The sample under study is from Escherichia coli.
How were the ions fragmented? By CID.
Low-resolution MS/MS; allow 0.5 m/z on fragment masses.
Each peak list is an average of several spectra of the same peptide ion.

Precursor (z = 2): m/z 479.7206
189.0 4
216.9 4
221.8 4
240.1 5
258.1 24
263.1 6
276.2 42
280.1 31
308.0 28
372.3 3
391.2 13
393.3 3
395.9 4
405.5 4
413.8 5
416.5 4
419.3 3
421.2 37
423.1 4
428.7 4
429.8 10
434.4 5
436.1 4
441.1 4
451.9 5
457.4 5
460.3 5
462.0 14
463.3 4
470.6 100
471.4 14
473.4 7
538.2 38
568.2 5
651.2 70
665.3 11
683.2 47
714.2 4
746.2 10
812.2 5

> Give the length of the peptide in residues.
Residue count: 7.

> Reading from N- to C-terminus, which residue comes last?
Lysine, i.e. K.

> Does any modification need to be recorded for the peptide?
The answer is yes: carbamidomethylation on C1.

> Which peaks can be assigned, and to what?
{"y2 +EK": 276.2, "y3 +D": 391.2, "y4 +F": 538.2, "y5 +L": 651.2, "b2 +C(+57.02)F": 308.0, "b3 +L": 421.2, "b4 +F": 568.2, "b5 +D": 683.2, "b6 +E": 812.2, "y2-H2O": 258.1, "b5-H2O": 665.3, "a2": 280.1, "a3": 393.3, "p-H2O^2": 470.6}

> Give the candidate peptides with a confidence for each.
C(+57.02)FLFDEK (confidence 99%)